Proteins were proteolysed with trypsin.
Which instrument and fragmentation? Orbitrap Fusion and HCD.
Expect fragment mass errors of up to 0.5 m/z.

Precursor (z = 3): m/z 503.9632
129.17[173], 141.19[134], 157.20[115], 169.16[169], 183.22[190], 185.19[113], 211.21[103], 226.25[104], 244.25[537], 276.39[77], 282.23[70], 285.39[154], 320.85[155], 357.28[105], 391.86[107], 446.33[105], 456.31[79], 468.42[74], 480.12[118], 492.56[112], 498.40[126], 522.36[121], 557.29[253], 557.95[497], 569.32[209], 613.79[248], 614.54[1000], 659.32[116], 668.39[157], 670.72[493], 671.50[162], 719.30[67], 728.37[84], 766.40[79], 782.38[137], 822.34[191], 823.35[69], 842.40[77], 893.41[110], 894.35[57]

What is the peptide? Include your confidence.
{"PLRTTVNNGTVLPK": "99%"}

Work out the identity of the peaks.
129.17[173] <y1-H2O>, 141.19[134] <unknown>, 157.20[115] <unknown>, 169.16[169] <unknown>, 183.22[190] <a2>, 185.19[113] <unknown>, 211.21[103] <b2>, 226.25[104] <unknown>, 244.25[537] <y2>, 276.39[77] <unknown>, 282.23[70] <unknown>, 285.39[154] <b5++>, 320.85[155] <unknown>, 357.28[105] <y3>, 391.86[107] <b7++>, 446.33[105] <unknown>, 456.31[79] <y4>, 468.42[74] <unknown>, 480.12[118] <unknown>, 492.56[112] <unknown>, 498.40[126] <unknown>, 522.36[121] <unknown>, 557.29[253] <y5>, 557.95[497] <unknown>, 569.32[209] <b5>, 613.79[248] <unknown>, 614.54[1000] <y6>, 659.32[116] <unknown>, 668.39[157] <b6>, 670.72[493] <unknown>, 671.50[162] <unknown>, 719.30[67] <unknown>, 728.37[84] <y7>, 766.40[79] <unknown>, 782.38[137] <b7>, 822.34[191] <unknown>, 823.35[69] <unknown>, 842.40[77] <y8>, 893.41[110] <unknown>, 894.35[57] <unknown>

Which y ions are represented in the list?
y2, y3, y4, y5, y6, y7 and y8.

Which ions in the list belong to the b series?
b2, b5, b6 and b7.

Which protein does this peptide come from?
Echinoderm microtubule-associated protein-like 1 (Eml1, Q05BC3), residues 92 to 105.